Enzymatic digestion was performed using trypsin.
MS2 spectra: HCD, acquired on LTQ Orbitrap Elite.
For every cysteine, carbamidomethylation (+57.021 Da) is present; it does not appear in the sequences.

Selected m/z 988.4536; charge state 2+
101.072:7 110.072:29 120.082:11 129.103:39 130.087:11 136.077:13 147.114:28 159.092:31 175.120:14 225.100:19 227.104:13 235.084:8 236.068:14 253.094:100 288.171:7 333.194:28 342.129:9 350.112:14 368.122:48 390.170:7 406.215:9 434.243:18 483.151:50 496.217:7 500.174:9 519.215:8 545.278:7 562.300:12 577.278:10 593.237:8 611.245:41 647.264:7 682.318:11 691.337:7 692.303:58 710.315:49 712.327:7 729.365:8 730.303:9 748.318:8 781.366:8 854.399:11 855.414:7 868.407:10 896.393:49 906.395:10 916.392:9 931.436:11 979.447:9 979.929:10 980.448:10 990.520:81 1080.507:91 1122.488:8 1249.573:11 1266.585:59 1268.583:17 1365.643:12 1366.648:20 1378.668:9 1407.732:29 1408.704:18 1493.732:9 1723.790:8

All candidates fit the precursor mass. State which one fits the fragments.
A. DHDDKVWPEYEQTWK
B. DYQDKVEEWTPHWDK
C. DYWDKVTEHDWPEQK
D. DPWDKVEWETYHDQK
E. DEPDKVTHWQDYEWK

Answer: A
b and y ions that find a matching peak: 18 for A, 2 for B, 2 for C, 1 for D and 3 for E.

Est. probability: 0.99
Peaks accounted for: 101.072 is imm(Q) | 110.072 is imm(H) | 129.103 is y1-H2O | 130.087 is y1-NH3 | 136.077 is imm(Y) | 147.114 is y1 | 159.092 is imm(W) | 225.100 is a2 | 227.104 is int(PE) | 235.084 is b2-H2O | 253.094 is b2 | 333.194 is y2 | 350.112 is b3-H2O | 368.122 is b3 | 390.170 is int(PEY) | 434.243 is y3 | 483.151 is b4 | 496.217 is int(HDDK) | 519.215 is int(PEYE) | 545.278 is y4-NH3 | 562.300 is y4 | 593.237 is b5-H2O | 611.245 is b5 | 682.318 is a6 | 691.337 is y5 | 692.303 is b6-H2O | 710.315 is b6 | 748.318 is int(PEYEQT) | 854.399 is y6 | 896.393 is b7 | 906.395 is b14-H2O++ | 979.447 is precursor-H2O++ | 979.929 is precursor-NH3++ | 1080.507 is y8 | 1122.488 is b9 | 1249.573 is y9-NH3 | 1266.585 is y9 | 1365.643 is y10 | 1366.648 is y10 iso1 | 1493.732 is y11 | 1723.790 is y13